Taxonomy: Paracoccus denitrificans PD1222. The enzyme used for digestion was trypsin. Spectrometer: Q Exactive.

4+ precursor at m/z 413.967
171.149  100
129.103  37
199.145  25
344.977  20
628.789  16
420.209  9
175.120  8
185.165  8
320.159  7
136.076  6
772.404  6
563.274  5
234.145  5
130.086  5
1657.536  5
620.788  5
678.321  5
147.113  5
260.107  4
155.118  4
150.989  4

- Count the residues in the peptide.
  15 residues in total.

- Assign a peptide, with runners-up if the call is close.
  VVVVMDHTSKHGESK
Posterior probability: 0.99

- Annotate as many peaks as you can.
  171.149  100 a2+
129.103  37 y1-H2O+
199.145  25 b2+
344.977  20 none
628.789  16 y11++
420.209  9 y4+
175.120  8 none
185.165  8 none
320.159  7 none
136.076  6 none
772.404  6 y7+
563.274  5 y10++
234.145  5 y2+
130.086  5 y1-NH3+
1657.536  5 none
620.788  5 none
678.321  5 y12++
147.113  5 y1+
260.107  4 none
155.118  4 none
150.989  4 none

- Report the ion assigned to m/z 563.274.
  The ion observed at m/z 563.274 is y10++. It represents the last 10 residues (DHTSKHGESK), charge 2+.

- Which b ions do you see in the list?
  b2.